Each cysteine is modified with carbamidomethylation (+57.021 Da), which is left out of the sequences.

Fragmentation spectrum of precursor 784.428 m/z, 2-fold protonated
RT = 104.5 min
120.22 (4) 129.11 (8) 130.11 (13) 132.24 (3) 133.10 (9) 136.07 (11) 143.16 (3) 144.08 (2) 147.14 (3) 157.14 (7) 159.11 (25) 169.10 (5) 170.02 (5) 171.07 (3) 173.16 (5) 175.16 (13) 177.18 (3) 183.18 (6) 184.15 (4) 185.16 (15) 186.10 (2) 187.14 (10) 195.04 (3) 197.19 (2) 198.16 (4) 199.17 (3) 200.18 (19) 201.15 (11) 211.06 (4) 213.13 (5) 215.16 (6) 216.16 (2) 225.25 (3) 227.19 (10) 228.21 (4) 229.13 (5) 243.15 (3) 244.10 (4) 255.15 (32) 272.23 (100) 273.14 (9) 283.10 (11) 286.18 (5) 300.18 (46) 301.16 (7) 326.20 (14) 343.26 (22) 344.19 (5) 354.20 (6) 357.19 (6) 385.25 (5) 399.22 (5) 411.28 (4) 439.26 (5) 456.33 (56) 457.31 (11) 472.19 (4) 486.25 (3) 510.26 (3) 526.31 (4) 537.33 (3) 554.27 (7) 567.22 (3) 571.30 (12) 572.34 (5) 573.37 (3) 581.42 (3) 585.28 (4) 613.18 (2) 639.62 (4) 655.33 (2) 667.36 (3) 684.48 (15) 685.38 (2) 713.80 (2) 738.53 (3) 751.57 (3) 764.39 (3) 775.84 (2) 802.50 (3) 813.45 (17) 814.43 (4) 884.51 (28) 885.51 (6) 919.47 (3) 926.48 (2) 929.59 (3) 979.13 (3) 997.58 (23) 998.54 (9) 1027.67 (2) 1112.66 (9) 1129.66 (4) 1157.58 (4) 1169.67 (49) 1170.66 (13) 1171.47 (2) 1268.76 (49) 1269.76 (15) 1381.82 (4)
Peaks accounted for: {"157.14": "y1-18", "175.16": "y1", "229.13": "y2-17", "272.23": "a2", "300.18": "b2", "326.20": "y3-17", "343.26": "y3", "399.22": "b3", "456.33": "y4 or b4", "571.30": "b5 or y5", "684.48": "y6 or b6", "813.45": "y7", "814.43": "y7 isotope", "884.51": "y8 or b8", "997.58": "y9 or b9", "1112.66": "y10", "1169.67": "y11", "1170.66": "y11 isotope", "1268.76": "y12", "1269.76": "y12 isotope", "1381.82": "y13"}
ID: WLVGDLAELDLPAR
Assignment confidence: near certain, 99%
Lower-ranked matches: none
Modifications: none | Formula: C72H114N18O21 | Monoisotopic mass: 1566.8406 Da | Explained intensity: 54% | Protein match: SAM-dependent methyltransferase (MSMEG_3430, A0QXU6) | Observed mass: 1566.841 Da

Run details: Biological source: Mycolicibacterium smegmatis. The protease used was trypsin. The mass spectrometer was Orbitrap Fusion. Fragment m/z values are accurate only to about 0.5.